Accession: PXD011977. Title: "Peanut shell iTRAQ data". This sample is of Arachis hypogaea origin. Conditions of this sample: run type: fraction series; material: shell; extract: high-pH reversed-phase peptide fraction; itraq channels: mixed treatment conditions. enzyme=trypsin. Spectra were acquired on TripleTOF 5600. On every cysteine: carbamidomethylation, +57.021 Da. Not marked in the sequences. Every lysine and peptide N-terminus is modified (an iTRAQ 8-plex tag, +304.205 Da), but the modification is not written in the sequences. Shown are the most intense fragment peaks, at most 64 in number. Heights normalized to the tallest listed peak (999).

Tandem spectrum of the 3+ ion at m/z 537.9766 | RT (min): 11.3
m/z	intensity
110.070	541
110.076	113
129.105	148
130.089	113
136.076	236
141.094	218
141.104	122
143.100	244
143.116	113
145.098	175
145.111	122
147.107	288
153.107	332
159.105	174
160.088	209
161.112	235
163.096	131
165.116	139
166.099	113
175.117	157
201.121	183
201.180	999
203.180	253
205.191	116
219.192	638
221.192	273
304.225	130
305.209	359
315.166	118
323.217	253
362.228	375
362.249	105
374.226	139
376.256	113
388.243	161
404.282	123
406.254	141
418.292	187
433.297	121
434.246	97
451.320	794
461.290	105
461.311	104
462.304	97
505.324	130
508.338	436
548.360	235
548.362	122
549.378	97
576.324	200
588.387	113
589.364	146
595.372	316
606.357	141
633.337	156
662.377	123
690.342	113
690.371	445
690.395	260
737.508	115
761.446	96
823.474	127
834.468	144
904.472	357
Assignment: GVDGGVDLSGK (confidence 99%)
Calculated mass: 1610.9089 Da | Precursor mass error: -0.6 ppm | Backbone bonds with an ion: 9 of 10 | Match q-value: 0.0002 | Observed mass: 1610.908 Da | Residues whose order the peaks leave open: none
Peak identities:
110.070	541	unassigned
110.076	113	unassigned
129.105	148	unassigned
130.089	113	unassigned
136.076	236	unassigned
141.094	218	unassigned
141.104	122	unassigned
143.100	244	unassigned
143.116	113	unassigned
145.098	175	unassigned
145.111	122	unassigned
147.107	288	unassigned
153.107	332	unassigned
159.105	174	unassigned
160.088	209	unassigned
161.112	235	unassigned
163.096	131	unassigned
165.116	139	unassigned
166.099	113	unassigned
175.117	157	unassigned
201.121	183	unassigned
201.180	999	unassigned
203.180	253	unassigned
205.191	116	unassigned
219.192	638	unassigned
221.192	273	unassigned
304.225	130	unassigned
305.209	359	unassigned
315.166	118	unassigned
323.217	253	unassigned
362.228	375	b1
362.249	105	unassigned
374.226	139	unassigned
376.256	113	unassigned
388.243	161	unassigned
404.282	123	unassigned
406.254	141	unassigned
418.292	187	unassigned
433.297	121	unassigned
434.246	97	unassigned
451.320	794	y1
461.290	105	unassigned
461.311	104	b2
462.304	97	unassigned
505.324	130	unassigned
508.338	436	y2
548.360	235	unassigned
548.362	122	unassigned
549.378	97	unassigned
576.324	200	b3
588.387	113	unassigned
589.364	146	unassigned
595.372	316	y3
606.357	141	unassigned
633.337	156	unassigned
662.377	123	a5
690.342	113	unassigned
690.371	445	b5
690.395	260	unassigned
737.508	115	unassigned
761.446	96	unassigned
823.474	127	y5
834.468	144	unassigned
904.472	357	b7